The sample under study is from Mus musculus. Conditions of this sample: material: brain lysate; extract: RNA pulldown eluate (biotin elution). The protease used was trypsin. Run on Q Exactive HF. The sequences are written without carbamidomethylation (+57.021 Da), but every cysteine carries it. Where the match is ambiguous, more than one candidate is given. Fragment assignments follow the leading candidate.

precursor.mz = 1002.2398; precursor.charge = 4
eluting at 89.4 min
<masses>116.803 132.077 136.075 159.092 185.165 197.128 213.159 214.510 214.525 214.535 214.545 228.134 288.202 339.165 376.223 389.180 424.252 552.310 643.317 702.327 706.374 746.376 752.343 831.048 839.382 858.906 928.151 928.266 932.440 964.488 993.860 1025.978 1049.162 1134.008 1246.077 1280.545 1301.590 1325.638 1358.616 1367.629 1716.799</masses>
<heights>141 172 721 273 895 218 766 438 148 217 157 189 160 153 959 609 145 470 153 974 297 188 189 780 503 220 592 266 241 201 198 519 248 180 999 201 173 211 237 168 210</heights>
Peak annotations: 136.075 (Imm-Y); 159.092 (Imm-W); 185.165 (a2+); 197.128 (int PV); 213.159 (b2+); 228.134 (int LN); 376.223 (b3+); 424.252 (int PVLN); 552.310 (int PVLNQ); 702.327 (y6+); 746.376 (b7-H2O+); 831.048 (y21+++); 839.382 (y7+); 858.906 (y15++); 932.440 (y16++); 964.488 (b9+); 1246.077 (y21++); 1301.590 (y22-NH3++); 1358.616 (y11+); 1716.799 (y15+)
Top hit: VIYVSDSVTPVLNQPQSEWFGSTLYEQVHPDDVEK
Confidence: very likely, 90%
PTMs: none | Chemical formula: C181H269N43O60 | Precursor error: -0.5 ppm | Cleavages seen: 9 of 34 | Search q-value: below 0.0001 | Protein match: Aryl hydrocarbon receptor nuclear translocator 2 (Arnt2, Q61324) | Precursor neutral mass: 4004.930 Da